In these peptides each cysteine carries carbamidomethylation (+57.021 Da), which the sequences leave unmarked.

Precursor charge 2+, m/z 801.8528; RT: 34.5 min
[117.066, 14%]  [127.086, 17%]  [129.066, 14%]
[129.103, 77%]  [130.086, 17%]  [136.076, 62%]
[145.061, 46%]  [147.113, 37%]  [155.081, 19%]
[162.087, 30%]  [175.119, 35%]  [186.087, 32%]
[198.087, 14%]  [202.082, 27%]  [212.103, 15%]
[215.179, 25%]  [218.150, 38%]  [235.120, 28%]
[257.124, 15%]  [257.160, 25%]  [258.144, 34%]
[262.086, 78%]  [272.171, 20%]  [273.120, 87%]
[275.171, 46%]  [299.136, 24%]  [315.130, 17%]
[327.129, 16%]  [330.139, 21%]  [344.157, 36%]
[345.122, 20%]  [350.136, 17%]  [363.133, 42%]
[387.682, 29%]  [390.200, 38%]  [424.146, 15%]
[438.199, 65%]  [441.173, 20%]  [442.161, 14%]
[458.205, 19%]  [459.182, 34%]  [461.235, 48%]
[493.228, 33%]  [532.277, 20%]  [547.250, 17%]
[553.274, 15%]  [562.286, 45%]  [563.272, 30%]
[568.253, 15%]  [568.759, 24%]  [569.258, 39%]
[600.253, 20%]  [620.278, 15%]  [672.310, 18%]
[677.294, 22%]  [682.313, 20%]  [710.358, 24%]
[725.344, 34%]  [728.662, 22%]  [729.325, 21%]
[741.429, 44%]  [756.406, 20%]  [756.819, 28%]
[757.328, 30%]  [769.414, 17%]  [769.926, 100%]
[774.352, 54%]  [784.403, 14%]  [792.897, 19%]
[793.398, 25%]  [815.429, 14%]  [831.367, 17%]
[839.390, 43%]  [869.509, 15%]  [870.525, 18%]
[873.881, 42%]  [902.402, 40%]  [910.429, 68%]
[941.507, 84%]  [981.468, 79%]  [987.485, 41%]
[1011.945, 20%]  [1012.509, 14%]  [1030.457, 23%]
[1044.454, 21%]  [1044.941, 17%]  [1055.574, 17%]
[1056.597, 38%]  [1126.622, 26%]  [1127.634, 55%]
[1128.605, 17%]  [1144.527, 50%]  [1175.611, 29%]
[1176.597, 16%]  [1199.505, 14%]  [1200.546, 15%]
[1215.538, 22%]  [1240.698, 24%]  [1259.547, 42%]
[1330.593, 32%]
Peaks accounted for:
b3 273.12
y9 981.47
y1-H2O 129.10
y8 910.43
immonium Y 136.08
y10 1144.53
y4 461.24
y2 275.17
b2 145.06
y5 562.29
y7 839.39
y11 1259.55
y3 390.20
y1 147.11
b4 344.16
y2-NH3 258.14
b5 459.18
y6 725.34
y12 1330.59
y2-H2O 257.16
b5-H2O 441.17
int(QAD) 315.13
int(ADY) 350.14
y1-NH3 130.09
b4-NH3 327.13
int(GQA) 257.12
b5-NH3 442.16
a2 117.07
Candidates:
* SGQADYAANYTADQK, probability 0.99
Chemical formula: C67H99N19O27
Calculated mass: 1601.6958 Da
Matched intensity: 36%
Bonds covered: 13 of 14
Neutral mass: 1601.691 Da

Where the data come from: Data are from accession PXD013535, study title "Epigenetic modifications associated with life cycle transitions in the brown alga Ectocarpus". The analysed material came from Ectocarpus siliculosus. Recorded for this sample: strain: Ec32; material: histones from isolated nuclei; extract: acid-extracted histones, SDS-PAGE gel band, protease digest. Protease used: trypsin. Run on Q Exactive HF-X, fragmented with HCD.